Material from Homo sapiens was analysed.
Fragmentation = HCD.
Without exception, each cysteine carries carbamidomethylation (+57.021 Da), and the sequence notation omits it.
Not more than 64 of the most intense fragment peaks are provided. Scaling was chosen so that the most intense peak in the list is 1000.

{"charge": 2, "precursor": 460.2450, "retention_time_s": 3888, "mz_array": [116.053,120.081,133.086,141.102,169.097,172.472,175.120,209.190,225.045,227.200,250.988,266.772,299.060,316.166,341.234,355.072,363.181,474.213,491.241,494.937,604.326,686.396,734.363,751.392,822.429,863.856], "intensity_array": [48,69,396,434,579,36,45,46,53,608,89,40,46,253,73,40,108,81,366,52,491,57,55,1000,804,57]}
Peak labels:
imm(F)	120.081
a_2+	141.102
b_2+	169.097
y_1+	175.120
b_3+	316.166
y_3+	363.181
y_4-NH3+	474.213
y_4+	491.241
y_5+	604.326
y_6-NH3+	734.363
y_6+	751.392
y_7+	822.429
Putative IDs:
1. PAFIQMGR (confidence 0.99)
Modified residues: none
Elemental formula: C41H66N12O10S
Monoisotopic mass: 918.4746 Da
Error: +1.0 ppm
Matched intensity: 72%
Bonds covered: 6 of 7
From protein: Pantothenate kinase 2, mitochondrial (PANK2, Q9BZ23)
Protein positions: 293-300
Taxon: Homo sapiens
Precursor neutral mass: 918.475 Da
Residues the ladder does not order: M6-G7